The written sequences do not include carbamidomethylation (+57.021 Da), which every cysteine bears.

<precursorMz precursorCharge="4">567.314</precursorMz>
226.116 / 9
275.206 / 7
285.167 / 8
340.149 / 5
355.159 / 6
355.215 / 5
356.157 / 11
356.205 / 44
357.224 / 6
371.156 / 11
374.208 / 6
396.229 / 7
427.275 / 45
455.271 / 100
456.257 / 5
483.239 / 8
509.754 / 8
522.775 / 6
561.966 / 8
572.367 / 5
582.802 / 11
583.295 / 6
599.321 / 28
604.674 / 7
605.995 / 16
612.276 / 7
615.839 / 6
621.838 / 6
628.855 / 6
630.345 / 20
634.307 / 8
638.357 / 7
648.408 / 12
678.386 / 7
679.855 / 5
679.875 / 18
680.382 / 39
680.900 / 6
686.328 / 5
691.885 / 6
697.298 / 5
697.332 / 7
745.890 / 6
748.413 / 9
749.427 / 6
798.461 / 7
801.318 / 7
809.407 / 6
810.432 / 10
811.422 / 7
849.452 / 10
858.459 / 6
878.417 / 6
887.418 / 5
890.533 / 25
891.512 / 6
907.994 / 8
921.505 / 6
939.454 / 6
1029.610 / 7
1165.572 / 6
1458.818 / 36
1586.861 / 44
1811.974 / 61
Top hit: RQAVPQEVVTMHIEPLYKK
Est. probability: 99%
Not ruled out: none close
Mods: none
Molecular formula: C102H168N28O28S
Explained intensity: 57%
Bond coverage: 9 of 18
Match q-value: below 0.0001
Source protein: PAS domain S-box-containing protein (SAMN05444388_105270, A0A1M7BGP5)
Protein positions: 122-140
Taxon: Flavobacterium johnsoniae
Measured neutral mass: 2265.227 Da
Annotation: 275.206 y2+; 648.408 y5+; 890.533 y7+; 630.345 y10++; 679.875 y11++; 1586.861 y13+; 1811.974 y15+; 285.167 b2+; 356.205 b3+; 455.271 b4+; 680.382 b6+; 621.838 y10-NH3++; 679.855 b12-H2O++; 849.452 b15-H2O++; 427.275 a4+; 226.116 int(PQ); 355.159 int(PQE); 374.208 int(PLY); 483.239 int(TMHI)

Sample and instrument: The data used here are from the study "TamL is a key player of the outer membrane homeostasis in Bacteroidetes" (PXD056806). Taxon: Flavobacterium johnsoniae. Sample conditions: medium: CYE medium. Enzyme: trypsin. The measurements were made on timsTOF Pro.